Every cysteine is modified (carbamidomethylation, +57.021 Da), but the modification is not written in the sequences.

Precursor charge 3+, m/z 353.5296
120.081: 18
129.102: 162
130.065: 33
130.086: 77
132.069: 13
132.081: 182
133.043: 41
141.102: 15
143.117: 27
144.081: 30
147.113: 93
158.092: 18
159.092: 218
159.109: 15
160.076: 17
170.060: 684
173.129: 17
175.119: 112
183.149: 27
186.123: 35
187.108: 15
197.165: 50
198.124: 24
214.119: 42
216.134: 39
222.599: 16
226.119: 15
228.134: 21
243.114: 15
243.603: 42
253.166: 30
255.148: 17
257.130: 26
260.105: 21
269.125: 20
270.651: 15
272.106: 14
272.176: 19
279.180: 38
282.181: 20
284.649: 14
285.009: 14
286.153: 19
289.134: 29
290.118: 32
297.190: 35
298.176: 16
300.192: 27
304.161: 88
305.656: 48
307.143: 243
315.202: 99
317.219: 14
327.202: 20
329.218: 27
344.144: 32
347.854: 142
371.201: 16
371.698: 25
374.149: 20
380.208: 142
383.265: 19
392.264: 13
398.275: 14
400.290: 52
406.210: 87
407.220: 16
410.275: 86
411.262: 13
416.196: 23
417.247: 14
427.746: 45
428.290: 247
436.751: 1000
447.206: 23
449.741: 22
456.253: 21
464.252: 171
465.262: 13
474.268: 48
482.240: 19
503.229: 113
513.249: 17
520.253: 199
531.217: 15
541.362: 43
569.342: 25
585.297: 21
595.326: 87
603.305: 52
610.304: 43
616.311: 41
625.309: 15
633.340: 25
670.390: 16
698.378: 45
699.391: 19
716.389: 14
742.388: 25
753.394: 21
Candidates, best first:
* WIREGIER, 99%
Modified residues: none
Molecular formula: C47H75N15O13
Theoretical neutral mass: 1057.5669 Da
Error: +0.1 ppm
Intensity explained: 33%
Backbone bonds with an ion: 7 of 7
Protein: coagulation factor Xa (A0A8C4HAE4)
Residues: 461-468
Species: Dicentrarchus labrax
Precursor neutral mass: 1057.567 Da
Ions assigned:
175.119  y1
304.161  y2
417.247  y3
474.268  y4
603.305  y5
380.208  y6²⁺
436.751  y7²⁺
158.092  y1-NH3
286.153  y2-H2O
456.253  y4-H2O
585.297  y5-H2O
742.388  y6-NH3
371.201  y6-H2O²⁺
371.698  y6-NH3²⁺
427.746  y7-H2O²⁺
284.649  b4-NH3²⁺
625.309  b5-NH3
272.176  a2
347.854  precursor-NH3³⁺
159.092  immonium W

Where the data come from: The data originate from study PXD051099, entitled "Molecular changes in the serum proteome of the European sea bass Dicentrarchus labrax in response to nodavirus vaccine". Species sampled: Dicentrarchus labrax. The sample: material: blood serum. The protease here was trypsin. Recorded on Orbitrap Exploris 480.